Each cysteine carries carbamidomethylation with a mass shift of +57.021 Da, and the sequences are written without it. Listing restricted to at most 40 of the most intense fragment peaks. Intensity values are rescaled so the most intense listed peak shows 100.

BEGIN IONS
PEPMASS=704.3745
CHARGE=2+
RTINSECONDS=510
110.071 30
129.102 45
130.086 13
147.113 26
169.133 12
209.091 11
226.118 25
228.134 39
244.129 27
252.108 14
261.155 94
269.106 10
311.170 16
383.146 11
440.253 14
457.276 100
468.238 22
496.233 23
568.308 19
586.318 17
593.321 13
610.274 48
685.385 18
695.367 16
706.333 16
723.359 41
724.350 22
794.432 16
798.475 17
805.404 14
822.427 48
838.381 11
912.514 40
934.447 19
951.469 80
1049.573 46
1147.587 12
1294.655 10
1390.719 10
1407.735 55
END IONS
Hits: {"LNMHNLVEPVNK": "firm"}
Mods: none
Monoisotopic mass: 1406.7340 Da
Precursor mass error: +0.3 ppm
Share of listed intensity explained: 91%
Backbone bonds with an ion: 10 of 11
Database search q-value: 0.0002
Measured neutral mass: 1406.734 Da
Order not shown by the fragments: P9-V10
Fragment annotation:
- 110.071: immonium H
- 129.102: y1-H2O
- 130.086: y1-NH3
- 147.113: y1
- 228.134: b2
- 244.129: y2-NH3
- 252.108: int(HN)
- 261.155: y2
- 269.106: int(MH)
- 311.170: int(PVN)
- 383.146: int(NMH)
- 440.253: y4-NH3
- 457.276: y4
- 468.238: a4
- 496.233: b4
- 568.308: y5-H2O
- 586.318: y5
- 610.274: b5
- 685.385: y6
- 695.367: parent-H2O++
- 706.333: b6-NH3
- 723.359: b6
- 794.432: a7
- 798.475: y7
- 805.404: b7-NH3
- 822.427: b7
- 912.514: y8
- 934.447: b8-NH3
- 951.469: b8
- 1049.573: y9
- 1147.587: b10
- 1294.655: y11
- 1407.735: parent

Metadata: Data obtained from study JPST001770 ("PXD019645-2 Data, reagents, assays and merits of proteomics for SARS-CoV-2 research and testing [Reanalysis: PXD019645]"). Digestion: trypsin. Instrument | Orbitrap Fusion Lumos.